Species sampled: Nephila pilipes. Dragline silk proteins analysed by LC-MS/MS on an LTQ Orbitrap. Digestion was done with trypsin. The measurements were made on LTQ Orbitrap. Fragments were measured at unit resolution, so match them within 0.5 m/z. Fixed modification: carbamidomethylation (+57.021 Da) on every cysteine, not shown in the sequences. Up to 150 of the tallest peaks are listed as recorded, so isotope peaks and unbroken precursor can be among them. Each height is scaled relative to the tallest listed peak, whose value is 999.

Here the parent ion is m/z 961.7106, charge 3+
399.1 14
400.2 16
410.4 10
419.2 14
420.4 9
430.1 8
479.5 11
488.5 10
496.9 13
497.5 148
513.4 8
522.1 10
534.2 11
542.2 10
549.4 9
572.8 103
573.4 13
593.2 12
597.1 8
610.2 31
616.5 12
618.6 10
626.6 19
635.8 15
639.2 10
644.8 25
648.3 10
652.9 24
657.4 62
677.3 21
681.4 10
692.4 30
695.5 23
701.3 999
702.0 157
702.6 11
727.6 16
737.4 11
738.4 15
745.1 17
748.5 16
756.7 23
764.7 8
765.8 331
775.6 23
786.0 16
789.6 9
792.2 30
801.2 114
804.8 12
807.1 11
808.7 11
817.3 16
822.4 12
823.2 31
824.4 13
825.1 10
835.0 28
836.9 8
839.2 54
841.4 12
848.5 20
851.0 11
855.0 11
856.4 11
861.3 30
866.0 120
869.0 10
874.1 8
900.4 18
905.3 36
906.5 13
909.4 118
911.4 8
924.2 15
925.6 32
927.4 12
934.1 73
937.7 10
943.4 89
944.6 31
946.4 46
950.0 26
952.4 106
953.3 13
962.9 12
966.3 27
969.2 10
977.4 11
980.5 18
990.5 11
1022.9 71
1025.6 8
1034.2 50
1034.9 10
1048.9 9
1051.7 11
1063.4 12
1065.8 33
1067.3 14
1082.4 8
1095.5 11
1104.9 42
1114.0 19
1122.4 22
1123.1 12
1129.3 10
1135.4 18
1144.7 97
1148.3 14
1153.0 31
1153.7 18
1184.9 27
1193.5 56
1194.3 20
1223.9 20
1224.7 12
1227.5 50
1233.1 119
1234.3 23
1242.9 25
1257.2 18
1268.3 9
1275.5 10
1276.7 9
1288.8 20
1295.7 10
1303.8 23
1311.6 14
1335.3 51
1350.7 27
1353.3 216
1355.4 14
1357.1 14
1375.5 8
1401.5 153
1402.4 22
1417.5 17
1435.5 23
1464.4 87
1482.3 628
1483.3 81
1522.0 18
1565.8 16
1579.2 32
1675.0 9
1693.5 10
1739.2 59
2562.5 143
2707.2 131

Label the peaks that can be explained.
497.5 is y4 | 572.8 is y9(2+) | 652.9 is y10(2+) | 657.4 is y5 | 677.3 is b11(2+) | 692.4 is y11-H2O(2+) | 701.3 is y11(2+) | 756.7 is y12-H2O(2+) | 765.8 is y12(2+) | 792.2 is y13-H2O(2+) | 801.2 is y13(2+) | 839.2 is b6 | 861.3 is b14-H2O(2+) | 866.0 is y14(2+) | 909.4 is y15(2+) | 946.4 is y7 | 952.4 is b7 | 953.3 is b7 isotope | 966.3 is y16(2+) | 1022.9 is y17(2+) | 1144.7 is y9 | 1223.9 is y20-H2O(2+) | 1233.1 is y20(2+) | 1335.3 is b11-H2O | 1353.3 is b11 or y22-H2O(2+) | 1401.5 is y11 | 1402.4 is y11 isotope | 1464.4 is b12-H2O | 1482.3 is b12 | 1483.3 is b12 isotope

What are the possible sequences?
{"CEEPCYINSEAEPCPTCECPPQR": "confident, 99%"}